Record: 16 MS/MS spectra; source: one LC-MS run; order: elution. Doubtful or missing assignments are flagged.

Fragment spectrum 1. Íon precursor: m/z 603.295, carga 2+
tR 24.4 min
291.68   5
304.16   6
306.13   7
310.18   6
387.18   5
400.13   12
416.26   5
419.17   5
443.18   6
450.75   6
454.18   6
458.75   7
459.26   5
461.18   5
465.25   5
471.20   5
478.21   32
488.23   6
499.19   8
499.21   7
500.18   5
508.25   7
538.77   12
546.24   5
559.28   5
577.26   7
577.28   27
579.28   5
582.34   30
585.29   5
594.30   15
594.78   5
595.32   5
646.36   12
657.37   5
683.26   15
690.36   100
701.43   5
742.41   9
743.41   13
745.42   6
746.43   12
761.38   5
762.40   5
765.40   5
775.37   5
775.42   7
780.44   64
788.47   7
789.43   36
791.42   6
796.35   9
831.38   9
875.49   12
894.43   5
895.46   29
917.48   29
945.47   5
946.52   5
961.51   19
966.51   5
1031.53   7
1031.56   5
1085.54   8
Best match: C[+71.0371]NQVLVC[+71.0371]ER [secure, 99%]
Modifications: propionamide on C1 and propionamide on C7
Protein: Succinate--CoA ligase [ADP-forming] subunit beta, mitochondrial (SUCLA2, Q9P2R7)
Position in protein: 152-160
Organism: Homo sapiens
Stretches of unproven order: E8-R9
Peak assignments:
304.16	y2
400.13	b3-NH3
461.18	y3-NH3
478.21	y3
499.19	b4-NH3
577.28	y4
594.78	precursor-NH3²⁺
690.36	y5
789.43	y6
917.48	y7
1031.53	y8

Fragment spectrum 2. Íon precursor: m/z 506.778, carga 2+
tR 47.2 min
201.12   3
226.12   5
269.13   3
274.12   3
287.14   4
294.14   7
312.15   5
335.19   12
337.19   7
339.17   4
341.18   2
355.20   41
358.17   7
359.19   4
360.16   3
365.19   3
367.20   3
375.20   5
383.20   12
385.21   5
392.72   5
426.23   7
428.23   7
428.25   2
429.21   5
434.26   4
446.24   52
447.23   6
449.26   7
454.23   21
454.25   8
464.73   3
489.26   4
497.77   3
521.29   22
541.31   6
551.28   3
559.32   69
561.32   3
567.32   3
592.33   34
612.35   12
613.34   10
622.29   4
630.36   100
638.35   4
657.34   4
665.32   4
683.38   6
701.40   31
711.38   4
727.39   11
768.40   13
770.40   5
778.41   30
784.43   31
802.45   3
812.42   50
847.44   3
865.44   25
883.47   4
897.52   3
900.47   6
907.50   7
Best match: DIT[-18.0106]AALAAER [probable, 90%]
Modifications: dehydration on T3
Protein: Dynamin-1 (DNM1, Q05193)
Position in protein: 247-256
Organism: Homo sapiens
Stretches of unproven order: A8-R10
Peak assignments:
201.12	a2
226.12	int. T[-18.0106]AA
287.14	y2-NH3
294.14	b3-H2O
312.15	b3
355.20	a4
358.17	y3-NH3
365.19	b4-H2O
375.20	y3
383.20	b4
385.21	int. LAAE
392.72	y8²⁺
426.23	a5
428.23	y4-H2O
429.21	y4-NH3
446.24	y4
449.26	y9²⁺
454.23	b5
497.77	precursor-H2O²⁺
541.31	y5-H2O
559.32	y5
567.32	b6
612.35	y6-H2O
613.34	y6-NH3
630.36	y6
638.35	b7
683.38	y7-H2O
701.40	y7
784.43	y8
897.52	y9

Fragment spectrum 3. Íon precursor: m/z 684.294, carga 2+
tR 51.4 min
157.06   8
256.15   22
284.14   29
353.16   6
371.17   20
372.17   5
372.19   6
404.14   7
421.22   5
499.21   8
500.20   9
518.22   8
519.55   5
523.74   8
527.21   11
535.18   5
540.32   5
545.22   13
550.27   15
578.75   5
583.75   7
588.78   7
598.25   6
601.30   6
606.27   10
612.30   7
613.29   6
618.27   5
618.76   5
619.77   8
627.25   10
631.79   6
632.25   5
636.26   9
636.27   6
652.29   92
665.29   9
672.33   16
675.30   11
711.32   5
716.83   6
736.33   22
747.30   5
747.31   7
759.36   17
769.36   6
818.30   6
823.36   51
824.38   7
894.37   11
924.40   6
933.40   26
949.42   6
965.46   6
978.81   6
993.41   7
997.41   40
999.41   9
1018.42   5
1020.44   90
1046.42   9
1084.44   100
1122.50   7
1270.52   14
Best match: PWSC[+71.0371]SADEVM[+15.9949]R [secure, 99%]
Modifications: propionamide on C4 and oxidation on M10
Protein: Heterogeneous nuclear ribonucleoprotein H2 (HNRNPH2, P55795)
Position in protein: 19-29
Organism: Homo sapiens
Stretches of unproven order: M10-R11
Peak assignments:
256.15	a2
284.14	b2
353.16	b3-H2O
371.17	b3
421.22	y3
499.21	y8²⁺
527.21	b4-H2O
545.22	b4
550.27	y4
627.25	y10-NH3²⁺
632.25	b5
652.29	precursor-CH4SO²⁺
665.29	y5
672.33	y6-CH4SO
736.33	y6
759.36	y7-CH4SO
818.30	b7
823.36	y7
933.40	y8-CH4SO
997.41	y8
1018.42	a9
1020.44	y9-CH4SO
1046.42	b9
1084.44	y9
1270.52	y10

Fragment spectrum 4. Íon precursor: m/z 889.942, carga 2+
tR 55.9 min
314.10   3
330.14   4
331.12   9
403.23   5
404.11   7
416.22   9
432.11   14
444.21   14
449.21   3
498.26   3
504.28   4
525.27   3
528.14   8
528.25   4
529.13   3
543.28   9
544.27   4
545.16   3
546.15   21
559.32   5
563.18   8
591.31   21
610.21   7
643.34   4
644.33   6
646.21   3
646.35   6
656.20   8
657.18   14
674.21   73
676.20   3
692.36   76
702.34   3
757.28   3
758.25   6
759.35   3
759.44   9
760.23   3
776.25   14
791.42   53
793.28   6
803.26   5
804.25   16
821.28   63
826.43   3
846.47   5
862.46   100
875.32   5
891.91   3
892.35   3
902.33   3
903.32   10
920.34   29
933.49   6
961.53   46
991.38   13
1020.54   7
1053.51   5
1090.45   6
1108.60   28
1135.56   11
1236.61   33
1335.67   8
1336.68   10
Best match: SQN[+0.9840]IVTDSSSLSAEAIR [favoured, 70%] / SQ[+0.9840]NIVTDSSSLSAEAIR [outside chance, 30%]
Protein: Spectrin beta chain, non-erythrocytic 1 (SPTBN1, Q01082)
Position in protein: 1548-1564
Organism: Homo sapiens
Peak assignments for the leading candidate:
314.10	b3-NH3
331.12	b3
416.22	a4
444.21	b4
525.27	b5-H2O
543.28	b5
559.32	y5
644.33	b6
646.35	y6
759.35	b7
759.44	y7
846.47	y8
933.49	y9
1020.54	y10
1135.56	y11
1236.61	y12
1335.67	y13
1336.68	y13 isotope

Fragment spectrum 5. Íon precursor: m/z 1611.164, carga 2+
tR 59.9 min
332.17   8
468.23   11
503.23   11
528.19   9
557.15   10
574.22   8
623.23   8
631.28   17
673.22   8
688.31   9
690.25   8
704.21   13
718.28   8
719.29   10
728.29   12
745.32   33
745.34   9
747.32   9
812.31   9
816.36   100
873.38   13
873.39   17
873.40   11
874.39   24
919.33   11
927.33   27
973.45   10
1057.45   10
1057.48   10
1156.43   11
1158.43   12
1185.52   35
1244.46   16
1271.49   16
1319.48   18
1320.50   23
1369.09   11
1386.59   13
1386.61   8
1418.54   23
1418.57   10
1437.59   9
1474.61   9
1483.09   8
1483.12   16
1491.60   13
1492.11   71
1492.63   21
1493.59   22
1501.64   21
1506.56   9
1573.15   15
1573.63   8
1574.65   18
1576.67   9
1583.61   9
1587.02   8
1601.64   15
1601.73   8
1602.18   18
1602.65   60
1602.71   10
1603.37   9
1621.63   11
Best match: FPSGNQGGAGPSQGSGGGTGGSVYTEDNDDDLYG as its M+1 isotope [uncertain, 45%] / FPSGNQGGAGPSQGSGGGTGGSVYTEDN[+0.9840]DDDLYG [outside chance, 30%] / another sequence or form [outside chance, 25%]
Peak assignments for the leading candidate:
332.17	b3
503.23	b5
631.28	b6
688.31	b7
728.29	b8-NH3
745.32	b8
816.36	b9
873.39	b10
874.39	b10 isotope
1057.48	b12
1156.43	y10
1185.52	b13
1319.48	y11
1386.61	b16
1418.57	y12
1601.64	precursor-H2O²⁺

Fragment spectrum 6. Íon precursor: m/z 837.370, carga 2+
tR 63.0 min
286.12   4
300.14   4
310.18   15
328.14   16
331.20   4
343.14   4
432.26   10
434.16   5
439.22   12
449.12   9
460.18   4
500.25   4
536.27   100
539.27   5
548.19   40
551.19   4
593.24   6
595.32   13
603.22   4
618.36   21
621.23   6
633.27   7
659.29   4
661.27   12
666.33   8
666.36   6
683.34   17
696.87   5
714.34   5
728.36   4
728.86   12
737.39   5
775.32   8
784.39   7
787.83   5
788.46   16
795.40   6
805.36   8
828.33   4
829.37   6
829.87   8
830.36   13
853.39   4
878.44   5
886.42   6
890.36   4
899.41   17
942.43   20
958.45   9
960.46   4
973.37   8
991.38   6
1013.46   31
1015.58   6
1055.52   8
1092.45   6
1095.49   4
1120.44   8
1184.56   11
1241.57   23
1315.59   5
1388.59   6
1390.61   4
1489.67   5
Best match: [+27.9949]-VC[+71.0371]MDLNDTFPEYK [favoured, 75%] / another sequence or form [outside chance, 25%]
Peak assignments:
310.18	y2
439.22	y3
536.27	y4
548.19	b4
633.27	a5
661.27	b5
683.34	y5
775.32	b6
784.39	y6
899.41	y7
973.37	b8-H2O
991.38	b8
1013.46	y8
1120.44	b9-H2O
1241.57	y10

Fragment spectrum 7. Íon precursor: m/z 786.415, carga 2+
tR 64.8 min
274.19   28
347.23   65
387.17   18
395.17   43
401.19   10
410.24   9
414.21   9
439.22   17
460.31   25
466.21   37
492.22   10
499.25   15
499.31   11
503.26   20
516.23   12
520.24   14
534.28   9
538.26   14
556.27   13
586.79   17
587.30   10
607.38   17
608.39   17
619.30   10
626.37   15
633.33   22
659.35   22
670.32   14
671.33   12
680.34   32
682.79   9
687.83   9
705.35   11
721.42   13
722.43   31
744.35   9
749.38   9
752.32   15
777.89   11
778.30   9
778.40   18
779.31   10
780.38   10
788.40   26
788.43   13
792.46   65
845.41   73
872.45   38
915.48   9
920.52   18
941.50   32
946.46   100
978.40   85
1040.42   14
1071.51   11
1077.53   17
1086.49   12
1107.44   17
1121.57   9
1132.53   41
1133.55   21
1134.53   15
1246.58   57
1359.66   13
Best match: VLINWTGEGVNDVR [secure, 99%]
Modifications: none
Protein: Drebrin-like protein (DBNL, Q9UJU6)
Position in protein: 80-93
Organism: Homo sapiens
Stretches of unproven order: V1-L2, G9-V10, N11-R14
Peak assignments:
414.21	int. INW
503.26	y4
626.37	b5
659.35	y6
671.33	y12-H2O²⁺
680.34	y12²⁺
777.89	precursor-NH3²⁺
778.40	precursor-NH3²⁺ isotope
788.40	y7
845.41	y8
946.46	y9
1132.53	y10
1246.58	y11
1359.66	y12

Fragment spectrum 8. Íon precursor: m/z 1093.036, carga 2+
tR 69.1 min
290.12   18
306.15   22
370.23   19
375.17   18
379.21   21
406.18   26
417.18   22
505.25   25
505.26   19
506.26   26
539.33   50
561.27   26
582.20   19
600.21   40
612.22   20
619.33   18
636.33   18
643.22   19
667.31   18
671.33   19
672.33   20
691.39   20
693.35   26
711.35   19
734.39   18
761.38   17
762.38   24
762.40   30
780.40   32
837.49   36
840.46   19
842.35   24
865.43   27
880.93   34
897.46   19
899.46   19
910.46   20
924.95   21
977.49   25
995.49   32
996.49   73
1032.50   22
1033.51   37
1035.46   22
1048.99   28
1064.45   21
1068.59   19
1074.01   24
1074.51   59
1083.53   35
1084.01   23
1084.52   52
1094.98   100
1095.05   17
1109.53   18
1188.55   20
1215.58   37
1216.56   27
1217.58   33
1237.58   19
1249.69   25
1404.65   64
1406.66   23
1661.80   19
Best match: GGIDINTC[+47.9847]NQNGLNALHLAAK [outside chance, 30%] / another sequence or form [favoured, 70%]
Peak assignments:
539.33	y5
671.33	b7
837.49	y8
865.43	y16²⁺
1064.45	b10
1084.01	precursor-H2O²⁺
1084.52	precursor-NH3²⁺
1249.69	y12

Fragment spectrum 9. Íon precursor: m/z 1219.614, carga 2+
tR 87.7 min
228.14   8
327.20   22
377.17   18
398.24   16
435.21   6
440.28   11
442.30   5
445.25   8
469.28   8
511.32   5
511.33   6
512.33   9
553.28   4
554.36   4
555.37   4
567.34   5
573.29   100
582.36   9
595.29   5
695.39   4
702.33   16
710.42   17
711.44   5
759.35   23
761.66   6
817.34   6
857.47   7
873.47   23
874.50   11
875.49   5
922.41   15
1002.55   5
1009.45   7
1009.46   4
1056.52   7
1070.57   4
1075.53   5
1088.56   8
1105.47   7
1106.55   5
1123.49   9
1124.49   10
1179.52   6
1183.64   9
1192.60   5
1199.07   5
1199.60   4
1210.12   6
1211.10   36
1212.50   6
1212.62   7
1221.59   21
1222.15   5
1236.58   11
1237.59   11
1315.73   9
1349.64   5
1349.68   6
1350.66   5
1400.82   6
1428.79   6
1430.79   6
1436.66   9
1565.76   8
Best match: INVLAAQYQSLLNSYGEPVDDK as its M+1 isotope [favoured, 65%] / INVLAAQYQ[+0.9840]SLLNSYGEPVDDK [outside chance, 15%] / INVLAAQYQSLLN[+0.9840]SYGEPVDDK [outside chance, 5%] / another sequence or form [outside chance, 15%]
Protein: Dynamin-1-like protein (DNM1L, O00429)
Position in protein: 308-329
Organism: Homo sapiens
Peak assignments for the leading candidate:
228.14	b2
327.20	b3
377.17	y3
398.24	int. NVLA
440.28	b4
511.33	b5
554.36	a6
555.37	a6 isotope
573.29	y5
582.36	b6
702.33	y6
710.42	b7
759.35	y7
873.47	b8
922.41	y8
1009.45	y9
1070.57	b10-H2O
1088.56	b10
1105.47	y10-H2O
1123.49	y10
1124.49	y10 isotope
1183.64	b11-H2O
1210.12	precursor-H2O²⁺
1236.58	y11
1237.59	y11 isotope
1349.64	y12
1350.66	y12 isotope
1428.79	b13
1436.66	y13

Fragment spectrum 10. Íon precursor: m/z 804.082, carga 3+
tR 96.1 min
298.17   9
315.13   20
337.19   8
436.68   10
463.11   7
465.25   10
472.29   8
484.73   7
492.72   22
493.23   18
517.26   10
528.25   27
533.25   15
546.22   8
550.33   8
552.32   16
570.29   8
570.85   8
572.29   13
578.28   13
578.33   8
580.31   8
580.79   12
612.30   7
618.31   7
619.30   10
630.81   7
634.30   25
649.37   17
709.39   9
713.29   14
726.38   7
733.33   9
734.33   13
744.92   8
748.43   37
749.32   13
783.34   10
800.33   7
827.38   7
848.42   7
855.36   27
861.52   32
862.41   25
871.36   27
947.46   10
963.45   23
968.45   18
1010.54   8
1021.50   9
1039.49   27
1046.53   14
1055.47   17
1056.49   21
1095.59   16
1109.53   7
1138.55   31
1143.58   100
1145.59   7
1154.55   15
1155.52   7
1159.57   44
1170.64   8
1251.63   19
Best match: N[+0.9840]SGMPPGAAAIAVLPVTLDTPM[+15.9949]NR [probable, 85%] / N[+0.9840]SGMPPGAAAIAVLPVTLDTP[+15.9949]MNR [outside chance, 10%]
Modifications: deamidation on N1 and oxidation on M22
Protein: Dihydropteridine reductase (QDPR, P09417)
Position in protein: 168-191
Organism: Homo sapiens
Stretches of unproven order: N1-M4, P5-A8, P15-V16, P21-R24
Peak assignments for the leading candidate:
298.17	int. PVT
465.25	int. PPGAAA
533.25	y4
634.30	y5
713.29	b8
749.32	y6
855.36	b10
862.41	y7
963.45	y8
968.45	b11
1010.54	y20²⁺
1039.49	b12
1138.55	b13
1159.57	y10
1251.63	b14

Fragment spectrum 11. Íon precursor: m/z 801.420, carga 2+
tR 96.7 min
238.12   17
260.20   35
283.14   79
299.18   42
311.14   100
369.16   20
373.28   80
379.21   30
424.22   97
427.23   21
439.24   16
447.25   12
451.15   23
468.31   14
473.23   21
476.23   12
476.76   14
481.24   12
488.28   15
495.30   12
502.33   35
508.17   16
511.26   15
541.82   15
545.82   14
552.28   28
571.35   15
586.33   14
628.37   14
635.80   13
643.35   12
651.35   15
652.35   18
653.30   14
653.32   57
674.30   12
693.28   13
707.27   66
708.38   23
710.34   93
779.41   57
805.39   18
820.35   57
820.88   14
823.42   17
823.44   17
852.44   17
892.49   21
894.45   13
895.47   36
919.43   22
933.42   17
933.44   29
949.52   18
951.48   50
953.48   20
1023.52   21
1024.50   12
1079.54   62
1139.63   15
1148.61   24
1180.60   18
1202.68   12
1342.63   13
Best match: YFLVGAGAIGC[+47.9847]ELLK [probable, 90%]
Modifications: trioxidation on C11
Protein: Ubiquitin-like modifier-activating enzyme 1 (UBA1, P22314)
Position in protein: 471-485
Organism: Homo sapiens
Stretches of unproven order: Y1-F2, G5-A6, L14-K15
Peak assignments:
260.20	y2
283.14	a2
311.14	b2
373.28	y3
424.22	b3
451.15	int. IGC[+47.9847]E
502.33	y4
651.35	b6
653.32	y5
708.38	b7
710.34	y6
779.41	b8
823.42	y7
892.49	b9
894.45	y8
949.52	b10
951.48	y9
1079.54	y11
1342.63	b13

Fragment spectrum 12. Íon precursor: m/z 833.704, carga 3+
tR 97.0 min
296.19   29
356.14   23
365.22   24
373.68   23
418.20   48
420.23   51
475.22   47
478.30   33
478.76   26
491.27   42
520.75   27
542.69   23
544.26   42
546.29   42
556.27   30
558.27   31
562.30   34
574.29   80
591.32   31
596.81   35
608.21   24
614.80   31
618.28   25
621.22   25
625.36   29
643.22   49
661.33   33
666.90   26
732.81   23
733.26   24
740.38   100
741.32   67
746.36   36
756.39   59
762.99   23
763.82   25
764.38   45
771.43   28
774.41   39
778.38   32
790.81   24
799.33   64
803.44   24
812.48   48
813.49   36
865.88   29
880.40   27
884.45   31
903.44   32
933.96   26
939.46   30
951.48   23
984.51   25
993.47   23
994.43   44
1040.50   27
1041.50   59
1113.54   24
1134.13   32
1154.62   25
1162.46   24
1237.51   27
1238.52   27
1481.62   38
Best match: DYPVVSIEDPFDQDDW[+15.9949]AAWSK [probable, 90%]
Modifications: oxidation on W16
Protein: Gamma-enolase (ENO2, P09104)
Position in protein: 286-306
Organism: Homo sapiens
Stretches of unproven order: D1-V4, P10-F11, D12-Q13, W19-K21
Peak assignments:
296.19	int. PVV
373.68	y6-H2O²⁺
420.23	y3
475.22	b4
491.27	y4
546.29	a5
556.27	b5-H2O
562.30	y5
574.29	b5
625.36	int. PVVSIE
661.33	b6
732.81	y12-NH3²⁺
741.32	y12²⁺
746.36	y6-H2O
756.39	b7-H2O
764.38	y6
774.41	b7
903.44	b8
994.43	y8
1237.51	y10
1238.52	y10 isotope
1481.62	y12

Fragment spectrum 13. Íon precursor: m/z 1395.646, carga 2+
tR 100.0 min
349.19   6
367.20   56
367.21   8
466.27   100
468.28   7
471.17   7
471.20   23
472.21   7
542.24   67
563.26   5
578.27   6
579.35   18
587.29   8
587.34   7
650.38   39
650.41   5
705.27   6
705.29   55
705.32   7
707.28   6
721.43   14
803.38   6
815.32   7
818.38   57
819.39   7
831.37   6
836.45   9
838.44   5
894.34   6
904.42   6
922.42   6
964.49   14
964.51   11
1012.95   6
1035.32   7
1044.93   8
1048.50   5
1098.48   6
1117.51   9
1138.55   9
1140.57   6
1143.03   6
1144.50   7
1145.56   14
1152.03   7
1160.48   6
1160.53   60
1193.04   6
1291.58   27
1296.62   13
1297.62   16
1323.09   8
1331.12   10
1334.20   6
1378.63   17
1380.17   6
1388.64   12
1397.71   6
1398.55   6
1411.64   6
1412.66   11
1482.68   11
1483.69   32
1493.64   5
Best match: unidentified

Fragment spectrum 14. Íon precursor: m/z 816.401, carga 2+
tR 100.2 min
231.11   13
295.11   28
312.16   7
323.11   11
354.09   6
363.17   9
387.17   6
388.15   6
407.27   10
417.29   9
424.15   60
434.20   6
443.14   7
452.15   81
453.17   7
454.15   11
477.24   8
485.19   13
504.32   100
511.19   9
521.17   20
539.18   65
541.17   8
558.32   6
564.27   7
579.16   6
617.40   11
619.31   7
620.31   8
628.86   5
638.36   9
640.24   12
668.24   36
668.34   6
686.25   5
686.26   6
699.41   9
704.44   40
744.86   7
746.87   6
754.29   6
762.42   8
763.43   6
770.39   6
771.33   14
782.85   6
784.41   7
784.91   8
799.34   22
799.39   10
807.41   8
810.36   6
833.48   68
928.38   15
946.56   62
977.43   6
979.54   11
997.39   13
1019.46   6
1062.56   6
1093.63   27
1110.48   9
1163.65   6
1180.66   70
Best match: [+27.9949]-MYESFIESLPFLK [probable, 90%]
Modifications: formylation on the N-terminus
Protein: cAMP-dependent protein kinase type II-beta regulatory subunit (PRKAR2B, P31323)
Position in protein: 266-278
Organism: Homo sapiens
Stretches of unproven order: M1-Y2, F11-K13
Peak assignments:
295.11	a2
323.11	b2
407.27	y3
424.15	a3
452.15	b3
504.32	y4
511.19	a4
521.17	b4-H2O
539.18	b4
617.40	y5
668.24	b5-H2O
686.25	b5
704.44	y6
799.34	b6
807.41	precursor-H2O²⁺
833.48	y7
928.38	b7
946.56	y8
997.39	b8-H2O
1093.63	y9
1110.48	b9-H2O
1163.65	y10-NH3
1180.66	y10

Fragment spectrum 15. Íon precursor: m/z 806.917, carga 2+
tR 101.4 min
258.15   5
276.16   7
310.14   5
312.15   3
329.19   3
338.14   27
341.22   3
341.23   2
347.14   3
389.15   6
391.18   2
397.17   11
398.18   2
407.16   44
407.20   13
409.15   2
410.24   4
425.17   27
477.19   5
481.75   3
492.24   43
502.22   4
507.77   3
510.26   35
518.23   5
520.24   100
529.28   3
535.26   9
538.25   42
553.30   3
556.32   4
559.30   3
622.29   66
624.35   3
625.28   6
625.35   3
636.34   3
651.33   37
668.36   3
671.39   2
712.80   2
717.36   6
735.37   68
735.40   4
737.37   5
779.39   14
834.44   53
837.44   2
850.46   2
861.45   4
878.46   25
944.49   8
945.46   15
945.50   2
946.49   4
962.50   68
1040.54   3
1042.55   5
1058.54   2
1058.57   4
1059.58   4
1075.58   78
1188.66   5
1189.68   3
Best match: [-18.0106]-EPESILQVLSQMEK [favoured, 75%] / another sequence or form [outside chance, 25%]
Peak assignments:
258.15	y2-H2O
276.16	y2
310.14	a3
338.14	b3
341.22	int. LQV
389.15	int. QME
397.17	a4
407.16	b4-H2O
407.20	y3
425.17	b4
481.75	y8²⁺
510.26	a5
518.23	y4-NH3
520.24	b5-H2O
535.26	y4
538.25	b5
622.29	y5
651.33	b6
668.36	int. PESILQ
717.36	y6-H2O
735.37	y6
779.39	b7
834.44	y7
861.45	b8-NH3
878.46	b8
944.49	y8-H2O
945.46	y8-NH3
962.50	y8
1058.54	y9-NH3
1075.58	y9
1188.66	y10

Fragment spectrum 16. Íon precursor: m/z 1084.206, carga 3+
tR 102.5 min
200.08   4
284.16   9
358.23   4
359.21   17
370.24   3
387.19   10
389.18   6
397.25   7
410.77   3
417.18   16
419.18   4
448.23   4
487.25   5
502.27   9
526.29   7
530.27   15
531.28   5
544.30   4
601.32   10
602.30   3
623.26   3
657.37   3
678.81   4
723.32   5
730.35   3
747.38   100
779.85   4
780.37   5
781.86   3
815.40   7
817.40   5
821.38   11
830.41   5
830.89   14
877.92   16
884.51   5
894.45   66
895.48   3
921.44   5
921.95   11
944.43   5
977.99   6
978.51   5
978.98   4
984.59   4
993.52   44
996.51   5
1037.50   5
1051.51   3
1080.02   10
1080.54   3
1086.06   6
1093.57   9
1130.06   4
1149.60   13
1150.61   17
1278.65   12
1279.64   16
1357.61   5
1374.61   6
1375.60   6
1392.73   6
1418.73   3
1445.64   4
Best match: C[+71.0371]ELIN[+0.9840]GIEDESVALTLSLEGVVFPYQPSR [probable, 85%] / another sequence or form [outside chance, 15%]
Modifications: propionamide on C1 and deamidation on N5
Protein: Hyaluronan and proteoglycan link protein 2 (HAPLN2, Q9GZV7)
Position in protein: 128-156
Organism: Homo sapiens
Stretches of unproven order: C1-L3, N5-I7, D9-V12, L14-L18, G20-V21, P24-Q26, P27-R29
Peak assignments:
359.21	y3
387.19	int. ESVA
389.18	int. PYQ
417.18	b3
502.27	a4
530.27	b4
730.35	y6-NH3
747.38	y6
815.40	b7
894.45	y7
944.43	b8
993.52	y8
1149.60	y10
1150.61	y10 isotope
1278.65	y11
1279.64	y11 isotope
1374.61	b12
1445.64	b13

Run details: The sample is from Homo sapiens. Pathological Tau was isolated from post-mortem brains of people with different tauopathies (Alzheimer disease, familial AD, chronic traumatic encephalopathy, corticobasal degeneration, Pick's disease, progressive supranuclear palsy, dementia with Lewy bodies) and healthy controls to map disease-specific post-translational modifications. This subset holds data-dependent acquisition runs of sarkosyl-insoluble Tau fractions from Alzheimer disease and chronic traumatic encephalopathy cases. Conditions of this sample: material: cerebral cortex; clinical group: chronic traumatic encephalopathy; extract: sarkosyl-insoluble fraction. The sample was digested using trypsin. Spectra were acquired on timsTOF Pro.